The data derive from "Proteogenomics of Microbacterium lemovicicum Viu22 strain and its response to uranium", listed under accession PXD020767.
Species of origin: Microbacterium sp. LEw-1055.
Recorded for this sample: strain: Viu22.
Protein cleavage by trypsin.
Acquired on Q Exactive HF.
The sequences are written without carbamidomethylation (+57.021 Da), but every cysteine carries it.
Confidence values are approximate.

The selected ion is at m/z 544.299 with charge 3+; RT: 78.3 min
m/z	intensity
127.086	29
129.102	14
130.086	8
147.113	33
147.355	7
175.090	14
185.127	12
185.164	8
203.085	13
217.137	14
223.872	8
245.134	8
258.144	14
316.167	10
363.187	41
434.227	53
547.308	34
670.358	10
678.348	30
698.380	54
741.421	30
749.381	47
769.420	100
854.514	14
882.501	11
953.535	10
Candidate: VLRAEEAIAMIASEK
Estimated confidence: 99%
Calculated mass: 1629.8760 Da; Cleavages seen: 8 of 14; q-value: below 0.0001; Order not shown by the fragments: V1-E6, S13-E14
Peak annotations:
129.10 y_1-H2O
130.09 y_1-NH3
147.11 y_1
175.09 AM-CO internal
185.13 AI internal
185.16 a_2
203.09 AM internal
258.14 y_2-H2O
316.17 IAM internal
363.19 y_3
434.23 y_4
547.31 y_5
678.35 y_6
698.38 b_6
741.42 a_7
749.38 y_7
769.42 b_7
882.50 b_8
953.54 b_9